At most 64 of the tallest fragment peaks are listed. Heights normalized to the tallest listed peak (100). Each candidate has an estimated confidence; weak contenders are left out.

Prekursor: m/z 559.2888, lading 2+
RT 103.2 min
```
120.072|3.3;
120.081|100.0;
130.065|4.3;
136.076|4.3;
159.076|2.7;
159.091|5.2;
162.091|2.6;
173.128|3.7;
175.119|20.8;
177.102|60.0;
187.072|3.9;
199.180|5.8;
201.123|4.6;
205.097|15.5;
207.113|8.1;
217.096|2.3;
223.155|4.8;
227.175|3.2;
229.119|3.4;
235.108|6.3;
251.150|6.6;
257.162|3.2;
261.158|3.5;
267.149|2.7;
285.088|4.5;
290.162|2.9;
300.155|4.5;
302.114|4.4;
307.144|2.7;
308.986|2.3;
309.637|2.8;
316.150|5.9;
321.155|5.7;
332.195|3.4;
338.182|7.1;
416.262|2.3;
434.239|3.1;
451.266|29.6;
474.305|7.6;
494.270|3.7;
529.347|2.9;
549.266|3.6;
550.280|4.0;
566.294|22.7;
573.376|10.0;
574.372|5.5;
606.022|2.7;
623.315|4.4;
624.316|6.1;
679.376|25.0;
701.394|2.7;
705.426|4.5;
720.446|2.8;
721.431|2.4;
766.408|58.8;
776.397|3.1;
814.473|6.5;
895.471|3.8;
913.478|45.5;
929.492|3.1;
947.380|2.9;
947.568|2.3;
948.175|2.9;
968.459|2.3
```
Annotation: {"175.119": "y1 +R", "338.182": "y2 +Y", "451.266": "y3 +L", "566.294": "y4 +D", "679.376": "y5 +L", "766.408": "y6 +S", "913.478": "y7 +F", "205.097": "b2 +GF", "321.155": "y2-NH3", "434.239": "y3-NH3", "549.266": "y4-NH3", "895.471": "y7-H2O", "177.102": "a2", "550.280": "precursor-H2O²⁺", "173.128": "internal SL-CO", "201.123": "internal SL", "207.113": "internal FS-CO", "217.096": "internal FS-H2O", "229.119": "internal LD", "235.108": "internal FS", "316.150": "internal SLD", "120.081": "immonium F", "136.076": "immonium Y"}
Possible sequences:
1. GFFSLDLYR (0.99)
Mods: none
Elemental formula: C54H76N12O14
Theoretical neutral mass: 1116.5604 Da
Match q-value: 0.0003
Neutral mass: 1116.563 Da

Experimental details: The proteins underwent trypsin digestion. The fragmentation method was HCD, and the measurements were made on Q Exactive.